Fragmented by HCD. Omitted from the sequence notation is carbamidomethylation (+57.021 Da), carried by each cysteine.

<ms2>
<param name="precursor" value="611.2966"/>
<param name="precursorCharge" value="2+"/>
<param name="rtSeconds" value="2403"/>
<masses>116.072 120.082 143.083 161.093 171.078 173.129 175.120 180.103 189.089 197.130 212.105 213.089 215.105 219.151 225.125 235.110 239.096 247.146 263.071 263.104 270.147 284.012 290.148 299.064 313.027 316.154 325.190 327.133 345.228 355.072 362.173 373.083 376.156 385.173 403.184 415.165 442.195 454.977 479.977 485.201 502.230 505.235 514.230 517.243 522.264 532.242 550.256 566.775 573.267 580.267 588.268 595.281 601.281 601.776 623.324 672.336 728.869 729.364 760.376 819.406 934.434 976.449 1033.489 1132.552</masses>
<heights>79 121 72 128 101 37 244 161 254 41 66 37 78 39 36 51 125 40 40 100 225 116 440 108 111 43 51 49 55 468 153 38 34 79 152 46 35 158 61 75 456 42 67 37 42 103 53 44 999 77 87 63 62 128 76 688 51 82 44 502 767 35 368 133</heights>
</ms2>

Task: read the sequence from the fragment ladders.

Given a precursor m/z of 611.2966 and a charge of 2+, the neutral mass equals 1220.579 Da.

y-ion ladder, read starting at the C-terminus, from H2O plus a proton (19.018):
y1 175.120: +156.102 = R
y2 290.148: +115.028 = D
y4 502.230: +212.082 = a gap, perhaps D + P
y5 573.267: +71.037 = A
y6 672.336: +99.069 = V
y7 819.406: +147.070 = F
y8 934.434: +115.028 = D
The whole peptide (MH+) lies 287.15 above the last y ion, matching a gap, perhaps M + R

From a start of one proton (1.007), the b ions read from the N-terminal end:
b2 189.089: +188.082 = a gap, perhaps G + M, or S + T
b4 403.184: +214.095 = a gap, perhaps D + V
b5 550.256: +147.072 = F

Given the precursor mass, the b ion at 189.089 and the y ion at 934.434 break bonds that are 99.07 apart: V

Putting the steps together: <188.082>VDFVA<212.082>DR. This is not a full sequence.

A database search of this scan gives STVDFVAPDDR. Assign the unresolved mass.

- ST: calculated 188.080, observed 188.082
- PD: calculated 212.080, observed 212.082
Total: 1220.567 Da calculated, 1220.579 Da from the precursor.

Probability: 0.99
Annotated peaks: 573.267: y5, 934.434: y8, 672.336: y6, 819.406: y7, 502.230: y4, 290.148: y2, 189.089: b2, 175.120: y1, 270.147: b3-18, 362.173: int(VDF), 403.184: b4, 161.093: a2, 120.082: immonium F, 532.242: b5-18, 171.078: b2-18, 263.104: int(DF), 385.173: b4-18, 215.105: int(VD), 485.201: y4-17, 550.256: b5, 235.110: int(DF-28), 316.154: int(TVD), 247.146: int(FV), 219.151: int(FV-28), 213.089: int(PD)